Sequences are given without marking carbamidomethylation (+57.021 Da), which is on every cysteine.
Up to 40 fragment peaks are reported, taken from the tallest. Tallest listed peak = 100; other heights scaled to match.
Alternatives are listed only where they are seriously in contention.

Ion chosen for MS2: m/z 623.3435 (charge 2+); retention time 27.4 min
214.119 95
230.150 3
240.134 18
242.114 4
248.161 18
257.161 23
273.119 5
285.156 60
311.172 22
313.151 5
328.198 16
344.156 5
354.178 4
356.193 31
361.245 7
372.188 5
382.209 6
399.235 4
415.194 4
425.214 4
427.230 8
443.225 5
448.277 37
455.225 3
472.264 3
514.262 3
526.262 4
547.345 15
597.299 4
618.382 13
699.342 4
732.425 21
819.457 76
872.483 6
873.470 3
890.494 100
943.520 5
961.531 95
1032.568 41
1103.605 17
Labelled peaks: 248.16 = y2 +TK, 361.25 = y3 +I, 448.28 = y4 +S, 547.35 = y5 +V, 618.38 = y6 +A, 732.43 = y7 +N, 819.46 = y8 +S, 890.49 = y9 +A, 961.53 = y10 +A, 1032.57 = y11 +A, 1103.61 = y12 +A, 214.12 = b3 +AAA, 285.16 = b4 +A, 356.19 = b5 +A, 427.23 = b6 +A, 514.26 = b7 +S, 699.34 = b9 +NA, 230.15 = y2-H2O, 872.48 = y9-H2O, 873.47 = y9-NH3, 943.52 = y10-H2O, 472.26 = y10-H2O²⁺, 257.16 = a4, 328.20 = a5, 399.24 = a6, 273.12 = int ASN, 344.16 = int AASN, 372.19 = int SNAV
Likeliest peptide: AAAAAASNAVSITK
How sure: almost certain, 99%
PTMs: none | Formula: C52H92N16O19 | Mass error: -0.0 ppm | Intensity explained: 90% | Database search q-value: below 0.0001 | Neutral mass: 1244.672 Da

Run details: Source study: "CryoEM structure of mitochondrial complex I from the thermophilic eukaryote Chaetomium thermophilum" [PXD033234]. The specimen is from Thermochaetoides thermophila. Conditions of this sample: material: purified mitochondrial complex I. Proteolysis was carried out with trypsin. Acquired on Orbitrap Fusion Lumos with HCD.